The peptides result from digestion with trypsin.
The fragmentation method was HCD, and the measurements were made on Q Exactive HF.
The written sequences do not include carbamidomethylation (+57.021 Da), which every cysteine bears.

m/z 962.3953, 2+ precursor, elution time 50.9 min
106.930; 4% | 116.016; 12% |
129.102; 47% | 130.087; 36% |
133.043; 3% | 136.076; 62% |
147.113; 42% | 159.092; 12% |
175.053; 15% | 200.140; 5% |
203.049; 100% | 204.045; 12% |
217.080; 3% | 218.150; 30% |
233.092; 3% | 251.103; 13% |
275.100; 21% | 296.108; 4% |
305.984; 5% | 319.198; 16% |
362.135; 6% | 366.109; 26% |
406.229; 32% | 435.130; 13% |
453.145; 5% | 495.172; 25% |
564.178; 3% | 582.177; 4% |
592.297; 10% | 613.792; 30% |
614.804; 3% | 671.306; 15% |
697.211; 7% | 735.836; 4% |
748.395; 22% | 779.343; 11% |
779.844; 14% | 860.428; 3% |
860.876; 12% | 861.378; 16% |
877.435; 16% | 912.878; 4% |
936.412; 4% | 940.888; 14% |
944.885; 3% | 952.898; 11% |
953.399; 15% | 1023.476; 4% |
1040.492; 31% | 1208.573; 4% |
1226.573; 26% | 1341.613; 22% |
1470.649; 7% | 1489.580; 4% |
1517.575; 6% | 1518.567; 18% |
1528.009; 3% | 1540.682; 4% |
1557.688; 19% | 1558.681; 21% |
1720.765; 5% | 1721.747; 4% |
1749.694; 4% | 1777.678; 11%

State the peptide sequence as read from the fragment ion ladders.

At charge 2+, a precursor m/z of 962.3953 gives a neutral mass of 1922.776 Da.

Start at 19.018 (water plus a proton) and follow the y series from the C-terminus:
y1 147.113: +128.095 = K
y2 218.150: +71.037 = A
y3 319.198: +101.048 = T
y4 406.229: +87.031 = S
y? 592.297: +186.068 = a gap that fits W, or A + D, or E + G (order open)
y? 748.395: +156.098 = R
y? 877.435: +129.040 = E
y? 1040.492: +163.057 = Y
y? 1226.573: +186.081 = W
y? 1341.613: +115.040 = D
y? 1470.649: +129.036 = E
y? 1557.688: +87.039 = S
y? 1720.765: +163.077 = Y
What is left from the last y ion to MH+: 203.02 = C(+57.02) with the terminal +43.01

b series, N-terminal end first, starting from the mass of a proton (1.007):
b1 204.045: +203.038 = C(+57.02) with the terminal +43.01
b? 1518.567: +1314.522 = an unread stretch
b? 1777.678: +259.111 = a gap that fits C(+57.02) + V, or M + Q (order open)
What is left from the last b ion to MH+ less water: 128.09 = K

The steps fix (+43.01)-CYSEDWYER[186.068]STAK, where a mass stands for residues that they leave open.

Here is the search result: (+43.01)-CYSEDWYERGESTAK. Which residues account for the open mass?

GE accounts for the 186.068 gap (calc. 186.064).
Total: 1922.774 Da calculated, 1922.776 Da from the precursor.

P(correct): 0.90
Fragment assignments:
  129.102 y1-18
  130.087 y1-17
  133.043 imm. C(cam)
  136.076 imm. Y
  147.113 y1
  159.092 imm. W
  200.140 y2-18
  204.045 b1
  218.150 y2
  233.092 YS-18 internal
  251.103 YS internal
  319.198 y3
  406.229 y4
  495.172 YSED internal
  592.297 y6
  613.792 y10^2
  671.306 y11^2
  735.836 y12^2
  748.395 y7
  779.343 y13^2
  779.844 y13^2 iso1
  860.428 y8-17
  860.876 y14^2
  861.378 y14^2 iso1
  877.435 y8
  953.399 precursor-18^2
  1023.476 y9-17
  1040.492 y9
  1208.573 y10-18
  1226.573 y10
  1341.613 y11
  1470.649 y12
  1518.567 b11
  1540.682 y13-17
  1557.688 y13
  1558.681 y13 iso1
  1720.765 y14
  1749.694 a14
  1777.678 b14